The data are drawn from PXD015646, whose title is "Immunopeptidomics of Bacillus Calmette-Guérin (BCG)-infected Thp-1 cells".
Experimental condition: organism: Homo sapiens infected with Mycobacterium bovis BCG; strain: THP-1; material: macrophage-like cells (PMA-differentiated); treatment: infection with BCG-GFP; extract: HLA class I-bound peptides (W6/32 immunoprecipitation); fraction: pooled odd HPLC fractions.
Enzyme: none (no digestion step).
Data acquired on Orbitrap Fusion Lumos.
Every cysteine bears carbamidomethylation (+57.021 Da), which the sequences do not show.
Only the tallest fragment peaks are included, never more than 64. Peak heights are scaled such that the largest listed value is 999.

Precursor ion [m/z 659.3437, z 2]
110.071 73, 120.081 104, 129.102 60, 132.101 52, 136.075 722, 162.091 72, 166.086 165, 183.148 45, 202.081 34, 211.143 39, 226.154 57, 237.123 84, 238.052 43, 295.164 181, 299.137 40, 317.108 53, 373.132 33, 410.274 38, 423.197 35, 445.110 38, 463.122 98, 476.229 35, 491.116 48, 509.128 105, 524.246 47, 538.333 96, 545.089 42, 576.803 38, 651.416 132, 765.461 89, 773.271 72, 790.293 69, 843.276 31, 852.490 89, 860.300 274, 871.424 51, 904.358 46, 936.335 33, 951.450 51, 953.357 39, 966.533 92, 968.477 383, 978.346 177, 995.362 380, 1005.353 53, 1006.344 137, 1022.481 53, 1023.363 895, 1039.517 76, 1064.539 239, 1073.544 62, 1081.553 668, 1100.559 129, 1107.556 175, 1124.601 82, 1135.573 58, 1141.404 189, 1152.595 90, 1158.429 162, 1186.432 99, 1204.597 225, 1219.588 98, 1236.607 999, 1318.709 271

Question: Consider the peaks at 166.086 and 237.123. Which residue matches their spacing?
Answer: The gap comes to 71.037. The residue that fits is alanine (A), residue mass 71.037.

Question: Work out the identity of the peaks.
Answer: 166.086 [y1] | 237.123 [y2] | 1204.597 [y12] | 211.143 [b2] | 410.274 [b4] | 538.333 [b6] | 651.416 [b7] | 765.461 [b8] | 852.490 [b9] | 966.533 [b10] | 1081.553 [b11] | 1152.595 [b12] | 576.803 [b12 2+] | 1064.539 [b11-NH3] | 1135.573 [b12-NH3] | 183.148 [a2] | 1124.601 [a12] | 317.108 [int. SND] | 120.081 [imm. F]

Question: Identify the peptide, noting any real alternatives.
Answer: LPKAGALNSNDAF - 0.99